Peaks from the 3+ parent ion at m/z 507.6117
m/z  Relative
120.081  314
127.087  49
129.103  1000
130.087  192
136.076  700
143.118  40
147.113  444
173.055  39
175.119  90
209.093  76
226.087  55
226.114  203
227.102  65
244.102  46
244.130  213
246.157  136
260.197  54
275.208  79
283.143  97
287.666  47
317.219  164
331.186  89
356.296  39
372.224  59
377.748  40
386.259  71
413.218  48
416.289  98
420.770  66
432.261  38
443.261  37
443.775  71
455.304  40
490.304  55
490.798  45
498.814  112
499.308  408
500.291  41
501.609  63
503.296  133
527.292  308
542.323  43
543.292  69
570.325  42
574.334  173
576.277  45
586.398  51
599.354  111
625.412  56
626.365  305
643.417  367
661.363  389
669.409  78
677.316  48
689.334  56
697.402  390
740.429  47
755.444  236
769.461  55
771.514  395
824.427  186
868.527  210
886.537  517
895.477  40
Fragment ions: [(120.081, "b2-NH3^2"), (136.076, "Imm-Y"), (175.119, "y1"), (287.666, "y5^2"), (331.186, "y6^2"), (432.261, "y3"), (501.609, "prec-H2O^3"), (503.296, "y4"), (527.292, "b5"), (574.334, "y5"), (626.365, "b6"), (661.363, "y6"), (669.409, "a7"), (697.402, "b7"), (824.427, "y7"), (895.477, "y8")]
Best candidate: RVVGDVAYSAAKER
Confidence: 99%
Mods: none
Theoretical neutral mass: 1519.8107 Da
Precursor mass error: +1.7 ppm
Backbone bonds with an ion: 8 of 13
Observed mass: 1519.813 Da
Stretches of unproven order: R1-D5, K12-E13

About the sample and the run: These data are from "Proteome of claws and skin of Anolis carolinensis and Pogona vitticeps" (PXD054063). The study covers Anolis carolinensis and Pogona vitticeps. Tissue lysed in urea/thiourea/CHAPSO/DTT at 70 °C, homogenized, reduced, alkylated, SP3 bead cleanup, trypsin/LysC digestion, SPE; nano-LC Ultimate 3000 with Orbitrap Exploris 480 and FAIMS. Experimental condition: material: back skin. Enzymatic digestion was performed using trypsin. Spectra were recorded on Orbitrap Exploris 480 using HCD fragmentation.